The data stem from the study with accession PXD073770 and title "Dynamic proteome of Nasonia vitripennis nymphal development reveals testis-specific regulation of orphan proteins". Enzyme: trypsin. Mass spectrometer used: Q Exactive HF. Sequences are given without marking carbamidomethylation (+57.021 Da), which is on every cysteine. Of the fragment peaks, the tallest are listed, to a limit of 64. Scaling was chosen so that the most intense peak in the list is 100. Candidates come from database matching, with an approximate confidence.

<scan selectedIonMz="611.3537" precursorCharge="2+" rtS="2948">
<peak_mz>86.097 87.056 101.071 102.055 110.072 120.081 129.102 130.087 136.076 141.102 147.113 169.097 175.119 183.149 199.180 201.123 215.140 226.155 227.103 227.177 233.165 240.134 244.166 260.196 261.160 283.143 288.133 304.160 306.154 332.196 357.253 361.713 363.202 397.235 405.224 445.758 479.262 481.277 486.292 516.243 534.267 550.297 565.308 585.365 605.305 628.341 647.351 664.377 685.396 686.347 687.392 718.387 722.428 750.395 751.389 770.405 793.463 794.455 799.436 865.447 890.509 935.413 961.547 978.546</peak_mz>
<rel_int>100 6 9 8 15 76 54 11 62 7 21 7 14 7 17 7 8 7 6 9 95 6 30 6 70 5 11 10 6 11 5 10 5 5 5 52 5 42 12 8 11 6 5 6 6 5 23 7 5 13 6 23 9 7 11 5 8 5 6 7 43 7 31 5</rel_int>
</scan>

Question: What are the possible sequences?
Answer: FIAPAHVELPK, confident

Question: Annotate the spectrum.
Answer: 86.097 is Imm-L/I, 233.165 is a(2)+, 120.081 is Imm-F, 261.160 is b(2)+, 129.102 is y(1)-H2O+, 445.758 is y(8)++, 890.509 is y(8)+, 481.277 is y(9)++, 961.547 is y(9)+, 244.166 is y(2)+, 647.351 is int. PAHVEL, 147.113 is y(1)+, 110.072 is Imm-H, 486.292 is y(4)+, 130.087 is y(1)-NH3+, 332.196 is b(3)+, 534.267 is int. PAHVE, 361.713 is y(6)++, 793.463 is y(7)+, 102.055 is Imm-E, 141.102 is int. AP-CO, 169.097 is int. AP, 226.155 is y(2)-H2O+, 240.134 is int. APA, 306.154 is int. PAH, 585.365 is y(5)+, 357.253 is y(3)+, 978.546 is b(9)+, 405.224 is int. PAHV, 479.262 is int. HVEL, 397.235 is y(7)++

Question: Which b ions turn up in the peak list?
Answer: b2, b3 and b9.